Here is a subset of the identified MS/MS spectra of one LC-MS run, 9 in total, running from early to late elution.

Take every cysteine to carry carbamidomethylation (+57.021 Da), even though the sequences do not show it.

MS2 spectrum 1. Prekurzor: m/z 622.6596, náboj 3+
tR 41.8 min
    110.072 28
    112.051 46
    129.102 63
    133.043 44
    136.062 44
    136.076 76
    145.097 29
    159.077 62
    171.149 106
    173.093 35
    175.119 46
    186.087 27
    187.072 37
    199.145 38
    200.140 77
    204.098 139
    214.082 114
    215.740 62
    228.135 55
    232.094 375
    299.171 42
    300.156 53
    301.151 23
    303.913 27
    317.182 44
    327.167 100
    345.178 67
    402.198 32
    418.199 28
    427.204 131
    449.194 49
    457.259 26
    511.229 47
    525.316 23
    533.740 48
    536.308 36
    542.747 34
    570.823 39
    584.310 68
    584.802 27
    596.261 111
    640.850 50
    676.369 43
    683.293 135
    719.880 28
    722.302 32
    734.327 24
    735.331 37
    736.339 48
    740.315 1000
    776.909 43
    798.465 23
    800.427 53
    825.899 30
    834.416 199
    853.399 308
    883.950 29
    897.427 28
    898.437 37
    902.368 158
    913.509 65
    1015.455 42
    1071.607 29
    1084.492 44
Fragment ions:
| m/z | ion |
|---|---|
| 110.072 | immonium H |
| 136.076 | immonium Y |
| 171.149 | a2 |
| 175.119 | y1 |
| 199.145 | b2 |
| 525.316 | y4 |
| 584.310 | y10^2+ |
| 640.850 | y11^2+ |
| 676.369 | y12^2+ |
| 719.880 | y13^2+ |
| 776.909 | y14^2+ |
| 825.899 | y15-NH3^2+ |
| 834.416 | y15^2+ |
| 883.950 | y16^2+ |
Best candidate: VVDNSALGSTPYHRPPR
Estimated confidence: high
PTMs: none; Calculated mass: 1864.9544 Da; Precursor error: +1.4 ppm; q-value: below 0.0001

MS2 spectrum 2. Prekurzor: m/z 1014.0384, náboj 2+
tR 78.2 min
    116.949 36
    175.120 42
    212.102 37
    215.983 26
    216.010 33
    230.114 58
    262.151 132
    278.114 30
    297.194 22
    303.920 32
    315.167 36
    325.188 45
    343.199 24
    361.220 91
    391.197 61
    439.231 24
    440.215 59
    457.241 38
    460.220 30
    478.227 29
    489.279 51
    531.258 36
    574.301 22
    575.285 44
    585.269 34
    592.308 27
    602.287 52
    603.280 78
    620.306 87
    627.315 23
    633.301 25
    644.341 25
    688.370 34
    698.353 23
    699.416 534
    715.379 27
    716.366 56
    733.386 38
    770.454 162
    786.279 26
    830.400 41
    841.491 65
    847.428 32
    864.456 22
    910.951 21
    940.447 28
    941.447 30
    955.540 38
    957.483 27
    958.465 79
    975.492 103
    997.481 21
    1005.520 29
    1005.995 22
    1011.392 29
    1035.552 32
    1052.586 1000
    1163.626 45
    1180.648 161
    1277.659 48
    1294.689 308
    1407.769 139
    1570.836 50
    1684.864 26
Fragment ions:
| m/z | ion |
|---|---|
| 175.120 | y1 |
| 212.102 | b3-H2O |
| 230.114 | b3 |
| 262.151 | y2 |
| 278.114 | int NY |
| 315.167 | int SLN |
| 325.188 | b4-H2O |
| 343.199 | b4 |
| 361.220 | y3 |
| 391.197 | int LNY |
| 439.231 | b5-H2O |
| 440.215 | b5-NH3 |
| 457.241 | b5 |
| 478.227 | int SLNY |
| 489.279 | y4 |
| 592.308 | a6 |
| 603.280 | b6-NH3 |
| 620.306 | b6 |
| 699.416 | y6 |
| 715.379 | b7-H2O |
| 716.366 | b7-NH3 |
| 733.386 | b7 |
| 770.454 | y7 |
| 830.400 | b8-NH3 |
| 841.491 | y8 |
| 847.428 | b8 |
| 955.540 | y9 |
| 957.483 | b9-H2O |
| 958.465 | b9-NH3 |
| 975.492 | b9 |
| 1005.520 | precursor-NH3^2+ |
| 1035.552 | y10-NH3 |
| 1052.586 | y10 |
| 1163.626 | y11-NH3 |
| 1180.648 | y11 |
| 1277.659 | y12-NH3 |
| 1294.689 | y12 |
| 1407.769 | y13 |
| 1570.836 | y14 |
Best candidate: AASLNYLNQPNAAPLQVSR
Estimated confidence: high
PTMs: none; Calculated mass: 2026.0596 Da; Precursor error: +1.3 ppm; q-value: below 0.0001

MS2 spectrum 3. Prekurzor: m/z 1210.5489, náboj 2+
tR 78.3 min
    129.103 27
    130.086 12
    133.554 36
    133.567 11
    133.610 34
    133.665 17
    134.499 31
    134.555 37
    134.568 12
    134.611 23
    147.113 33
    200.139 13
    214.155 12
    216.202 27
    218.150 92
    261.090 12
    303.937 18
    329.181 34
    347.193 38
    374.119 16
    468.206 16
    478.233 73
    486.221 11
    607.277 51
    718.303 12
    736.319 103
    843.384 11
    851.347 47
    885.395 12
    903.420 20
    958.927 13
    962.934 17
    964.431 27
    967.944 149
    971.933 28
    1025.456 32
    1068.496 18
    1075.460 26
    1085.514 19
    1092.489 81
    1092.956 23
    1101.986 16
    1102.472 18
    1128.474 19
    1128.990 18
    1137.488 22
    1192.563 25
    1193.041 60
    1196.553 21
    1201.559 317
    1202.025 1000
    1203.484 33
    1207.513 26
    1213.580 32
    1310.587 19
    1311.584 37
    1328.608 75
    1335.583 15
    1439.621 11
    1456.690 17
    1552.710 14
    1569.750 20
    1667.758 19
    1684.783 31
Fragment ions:
| m/z | ion |
|---|---|
| 129.103 | y1-H2O |
| 130.086 | y1-NH3 |
| 147.113 | y1 |
| 200.139 | y2-H2O |
| 214.155 | a2 |
| 218.150 | y2 |
| 261.090 | int EM |
| 329.181 | y3-H2O |
| 347.193 | y3 |
| 374.119 | int EDE |
| 468.206 | b4-H2O |
| 478.233 | y4 |
| 486.221 | b4 |
| 607.277 | y5 |
| 718.303 | y6-H2O |
| 736.319 | y6 |
| 851.347 | y7 |
| 903.420 | y15^2+ |
| 962.934 | b16-H2O^2+ |
| 964.431 | y8 |
| 967.944 | y16^2+ |
| 971.933 | b16^2+ |
| 1025.456 | y17^2+ |
| 1068.496 | b9-NH3 |
| 1075.460 | y9-NH3 |
| 1085.514 | b9 |
| 1092.489 | y9 |
| 1101.986 | b18^2+ |
| 1128.990 | b19-NH3^2+ |
| 1137.488 | b19^2+ |
| 1196.553 | b10-NH3 |
| 1202.025 | precursor-NH3^2+ |
| 1207.513 | y10 |
| 1213.580 | b10 |
| 1310.587 | b11-H2O |
| 1311.584 | b11-NH3 |
| 1328.608 | b11 |
| 1335.583 | y11 |
| 1569.750 | b13 |
| 1667.758 | b14-NH3 |
| 1684.783 | b14 |
Best candidate: QLEDERNSLQDQLDEEMEAK
Estimated confidence: high
PTMs: none; Calculated mass: 2419.0809 Da; Precursor error: +1.0 ppm; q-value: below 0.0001

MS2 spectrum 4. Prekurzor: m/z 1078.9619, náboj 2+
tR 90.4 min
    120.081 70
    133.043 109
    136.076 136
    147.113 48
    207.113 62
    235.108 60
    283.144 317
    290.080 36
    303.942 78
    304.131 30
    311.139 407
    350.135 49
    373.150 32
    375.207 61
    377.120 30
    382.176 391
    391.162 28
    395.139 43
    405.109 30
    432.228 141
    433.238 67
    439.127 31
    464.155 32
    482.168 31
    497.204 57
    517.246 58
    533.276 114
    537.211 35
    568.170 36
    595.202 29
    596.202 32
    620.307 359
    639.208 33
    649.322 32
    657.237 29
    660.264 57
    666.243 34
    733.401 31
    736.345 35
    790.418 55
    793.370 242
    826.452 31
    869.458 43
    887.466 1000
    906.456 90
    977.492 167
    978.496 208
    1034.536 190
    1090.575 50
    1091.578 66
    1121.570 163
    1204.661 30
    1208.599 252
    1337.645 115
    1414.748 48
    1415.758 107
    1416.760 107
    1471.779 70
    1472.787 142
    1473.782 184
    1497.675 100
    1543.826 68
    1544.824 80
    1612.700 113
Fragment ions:
| m/z | ion |
|---|---|
| 120.081 | immonium F |
| 133.043 | immonium C(cam) |
| 136.076 | immonium Y |
| 147.113 | y1 |
| 283.144 | a2 |
| 290.080 | int CE |
| 311.139 | b2 |
| 350.135 | int AYD |
| 375.207 | y3 |
| 382.176 | b3 |
| 405.109 | int DCE |
| 432.228 | y4 |
| 439.127 | int YDC |
| 497.204 | int FAYD |
| 533.276 | y5 |
| 568.170 | int YDCE |
| 620.307 | y6 |
| 660.264 | b5 |
| 790.418 | y8 |
| 869.458 | y9-H2O |
| 887.466 | y9 |
| 1034.536 | y10 |
| 1121.570 | y11 |
| 1208.599 | y12 |
| 1337.645 | y13 |
| 1497.675 | y14 |
| 1612.700 | y15 |
Best candidate: YFAYDCESSFPGISTGPMK
Estimated confidence: fairly high
PTMs: only the fixed ones; Calculated mass: 2155.9231 Da; Precursor error: -6.4 ppm; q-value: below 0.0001
Likely interfering peptide: SFCSMAGPNLIAIGSSESAQK, 2+, precursor 1078.02. Ions: b2 235.108, b3 395.139, y4 433.238, b4 482.168, y7 736.345, y8 793.370, y9 906.456, y10 977.492, y11 1090.575, y14 1414.748, y15 1471.779

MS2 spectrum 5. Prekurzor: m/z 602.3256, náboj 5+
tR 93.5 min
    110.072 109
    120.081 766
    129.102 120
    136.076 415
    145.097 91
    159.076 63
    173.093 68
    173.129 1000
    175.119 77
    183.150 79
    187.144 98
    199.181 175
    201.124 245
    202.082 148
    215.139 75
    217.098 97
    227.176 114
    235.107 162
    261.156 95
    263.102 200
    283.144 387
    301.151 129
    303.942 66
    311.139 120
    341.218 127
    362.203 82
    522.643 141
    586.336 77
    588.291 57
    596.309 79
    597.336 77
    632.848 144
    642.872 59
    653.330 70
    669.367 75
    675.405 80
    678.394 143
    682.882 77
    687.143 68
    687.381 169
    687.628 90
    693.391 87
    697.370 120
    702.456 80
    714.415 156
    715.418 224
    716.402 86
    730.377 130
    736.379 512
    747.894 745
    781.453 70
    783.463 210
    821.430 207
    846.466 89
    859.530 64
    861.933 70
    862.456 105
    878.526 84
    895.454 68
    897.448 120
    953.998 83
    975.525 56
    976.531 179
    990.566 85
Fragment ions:
| m/z | ion |
|---|---|
| 110.072 | immonium H |
| 120.081 | immonium F |
| 175.119 | y1 |
| 202.082 | int GSG |
| 235.107 | a2 |
| 263.102 | b2 |
| 522.643 | y14^3+ |
| 586.336 | y10^2+ |
| 642.872 | y11^2+ |
| 678.394 | y12^2+ |
| 702.456 | y6 |
| 781.453 | y21^3+ |
| 783.463 | y14^2+ |
Best candidate: FDAGSGMATIRHPTPLALGQFHTVTLLR
Estimated confidence: fairly high
PTMs: none; Calculated mass: 3006.5862 Da; Precursor error: +1.8 ppm; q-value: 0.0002

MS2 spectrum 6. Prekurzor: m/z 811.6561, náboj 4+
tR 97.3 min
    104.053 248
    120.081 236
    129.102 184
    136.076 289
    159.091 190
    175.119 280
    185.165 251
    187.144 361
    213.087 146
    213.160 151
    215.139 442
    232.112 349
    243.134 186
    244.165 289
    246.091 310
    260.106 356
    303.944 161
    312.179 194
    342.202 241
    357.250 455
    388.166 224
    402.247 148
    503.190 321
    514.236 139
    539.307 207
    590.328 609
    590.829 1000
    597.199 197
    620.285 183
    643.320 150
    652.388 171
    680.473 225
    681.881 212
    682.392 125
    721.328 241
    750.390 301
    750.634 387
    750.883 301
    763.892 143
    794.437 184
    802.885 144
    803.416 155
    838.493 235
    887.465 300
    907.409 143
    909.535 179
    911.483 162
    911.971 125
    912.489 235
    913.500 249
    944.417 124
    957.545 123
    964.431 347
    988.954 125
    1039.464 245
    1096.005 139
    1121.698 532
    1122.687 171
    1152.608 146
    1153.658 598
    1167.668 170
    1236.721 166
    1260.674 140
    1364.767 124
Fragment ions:
| m/z | ion |
|---|---|
| 104.053 | immonium M |
| 120.081 | immonium F |
| 175.119 | y1 |
| 246.091 | b2 |
| 402.247 | y3 |
| 539.307 | y4 |
| 652.388 | y5 |
| 750.390 | y26^4+ |
| 750.634 | y26^4+ isotope |
| 750.883 | y26^4+ 2nd isotope |
| 763.892 | y13^2+ |
| 802.885 | b14^2+ |
| 838.493 | y7 |
| 909.535 | y8 |
| 911.483 | y16-H2O^2+ |
| 911.971 | y16-NH3^2+ |
| 912.489 | b8-H2O |
| 913.500 | b8-H2O isotope |
| 1152.608 | y10 |
Best candidate: MNPPKFSKVEDMAELTCLNEASVLHNLR
Estimated confidence: fairly high
PTMs: only the fixed ones; Calculated mass: 3242.5886 Da; Precursor error: +2.1 ppm; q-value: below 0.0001

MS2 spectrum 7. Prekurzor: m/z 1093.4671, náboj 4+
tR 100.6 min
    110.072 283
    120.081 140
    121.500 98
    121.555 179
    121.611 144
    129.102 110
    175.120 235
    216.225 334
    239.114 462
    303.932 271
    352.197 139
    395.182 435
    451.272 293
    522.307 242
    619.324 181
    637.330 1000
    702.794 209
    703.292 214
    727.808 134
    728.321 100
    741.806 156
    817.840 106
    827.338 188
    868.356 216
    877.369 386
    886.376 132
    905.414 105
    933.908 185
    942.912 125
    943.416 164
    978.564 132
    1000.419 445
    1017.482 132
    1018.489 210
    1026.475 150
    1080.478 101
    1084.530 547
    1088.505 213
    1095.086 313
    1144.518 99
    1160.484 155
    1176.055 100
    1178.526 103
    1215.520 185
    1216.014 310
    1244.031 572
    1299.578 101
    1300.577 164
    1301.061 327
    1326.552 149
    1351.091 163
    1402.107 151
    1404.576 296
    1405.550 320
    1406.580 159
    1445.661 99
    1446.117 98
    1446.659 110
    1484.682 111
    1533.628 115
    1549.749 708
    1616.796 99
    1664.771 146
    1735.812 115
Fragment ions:
| m/z | ion |
|---|---|
| 110.072 | immonium H |
| 120.081 | immonium F |
| 175.120 | y1 |
| 395.182 | b3 |
| 702.794 | y10^2+ |
| 703.292 | y10^2+ isotope |
| 741.806 | b12^2+ |
| 877.369 | b15-H2O^2+ |
| 886.376 | b15^2+ |
| 905.414 | b7 |
| 933.908 | b16-H2O^2+ |
| 942.912 | b16^2+ |
| 943.416 | b16^2+ isotope |
| 1000.419 | y7 |
| 1018.489 | b8 |
| 1160.484 | b21^2+ |
| 1178.526 | b9 |
| 1215.520 | y20^2+ |
| 1216.014 | y20^2+ isotope |
| 1244.031 | y21^2+ |
| 1300.577 | y22^2+ |
| 1351.091 | y23^2+ |
| 1404.576 | y10 |
Best candidate: AWHPEHFLCSGCSTTLGGSSFFEKDGAPFCPECYFER
Estimated confidence: fairly high
PTMs: only the fixed ones; Calculated mass: 4369.8391 Da; Precursor error: +0.1 ppm; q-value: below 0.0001
Likely interfering peptide: HTLVADPYEEAWNQMLLR, 2+, precursor 1093.54. Ions: b2 239.114, b3 352.197, b5 522.307, b6 637.330, y12 1549.749, y13 1664.771, y14 1735.812

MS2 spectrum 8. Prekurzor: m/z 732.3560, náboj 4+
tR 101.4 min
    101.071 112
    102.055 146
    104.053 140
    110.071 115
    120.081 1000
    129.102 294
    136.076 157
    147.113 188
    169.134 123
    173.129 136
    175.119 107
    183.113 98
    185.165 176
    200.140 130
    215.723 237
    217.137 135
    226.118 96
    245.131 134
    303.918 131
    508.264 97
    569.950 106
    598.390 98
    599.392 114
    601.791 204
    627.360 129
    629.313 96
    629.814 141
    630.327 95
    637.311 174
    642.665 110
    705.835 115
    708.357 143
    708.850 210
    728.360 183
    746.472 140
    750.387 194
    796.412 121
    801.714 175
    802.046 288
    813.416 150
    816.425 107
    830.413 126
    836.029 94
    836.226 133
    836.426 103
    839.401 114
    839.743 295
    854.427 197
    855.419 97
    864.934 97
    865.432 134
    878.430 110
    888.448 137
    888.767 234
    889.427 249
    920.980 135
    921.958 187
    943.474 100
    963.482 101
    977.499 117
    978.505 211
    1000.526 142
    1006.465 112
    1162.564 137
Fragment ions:
| m/z | ion |
|---|---|
| 101.071 | immonium Q |
| 102.055 | immonium E |
| 104.053 | immonium M |
| 110.071 | immonium H |
| 120.081 | immonium F |
| 129.102 | y1-H2O |
| 136.076 | immonium Y |
| 147.113 | y1 |
| 183.113 | a2 |
| 200.140 | y2-H2O |
| 569.950 | y15^3+ |
| 705.835 | y12^2+ |
| 796.412 | b7 |
| 854.427 | y15^2+ |
| 943.474 | b8 |
| 1006.465 | y8 |
| 1162.564 | y10 |
Best candidate: (-17.03)-QVQRPGFFM(+15.99)EPTVFTGVEDHMYLAK
Estimated confidence: fairly high
PTMs: cyclisation to pyroglutamate on the N-terminus and oxidation on M9; Calculated mass: 2925.3830 Da; Precursor error: +4.1 ppm; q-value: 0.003

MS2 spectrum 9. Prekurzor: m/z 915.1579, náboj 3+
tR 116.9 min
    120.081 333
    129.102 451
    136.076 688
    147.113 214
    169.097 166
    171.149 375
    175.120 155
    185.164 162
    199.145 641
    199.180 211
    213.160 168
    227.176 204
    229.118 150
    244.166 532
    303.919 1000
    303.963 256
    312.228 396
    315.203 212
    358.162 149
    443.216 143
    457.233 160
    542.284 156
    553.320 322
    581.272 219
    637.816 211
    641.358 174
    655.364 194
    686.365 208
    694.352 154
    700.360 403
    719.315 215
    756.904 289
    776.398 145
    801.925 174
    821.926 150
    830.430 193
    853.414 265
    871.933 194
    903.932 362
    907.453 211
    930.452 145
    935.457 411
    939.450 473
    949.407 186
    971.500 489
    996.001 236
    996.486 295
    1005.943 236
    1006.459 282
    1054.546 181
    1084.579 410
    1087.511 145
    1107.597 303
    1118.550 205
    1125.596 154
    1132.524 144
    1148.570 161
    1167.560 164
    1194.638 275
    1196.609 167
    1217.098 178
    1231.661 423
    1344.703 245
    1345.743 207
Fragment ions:
| m/z | ion |
|---|---|
| 120.081 | immonium F |
| 129.102 | y1-H2O |
| 147.113 | y1 |
| 244.166 | y2 |
| 315.203 | y3 |
| 358.162 | int IDE |
| 700.360 | b13^2+ |
| 756.904 | b14^2+ |
| 821.926 | b15-NH3^2+ |
| 830.430 | b15^2+ |
| 971.500 | y9 |
| 1084.579 | y10 |
| 1118.550 | b10 |
| 1125.596 | y21-H2O^2+ |
| 1231.661 | y11 |
Best candidate: KAFEEAEKNAPAIIFIDELDAIAPK
Estimated confidence: fairly high
PTMs: none; Calculated mass: 2742.4480 Da; Precursor error: +1.4 ppm; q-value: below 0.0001

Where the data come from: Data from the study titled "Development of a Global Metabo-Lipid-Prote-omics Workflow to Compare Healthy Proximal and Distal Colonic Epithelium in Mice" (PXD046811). Sample species: Mus musculus. The sample: genotype: wild type; health: healthy. Protease for the digest: trypsin. MS/MS on Q Exactive HF-X, fragmentation by HCD.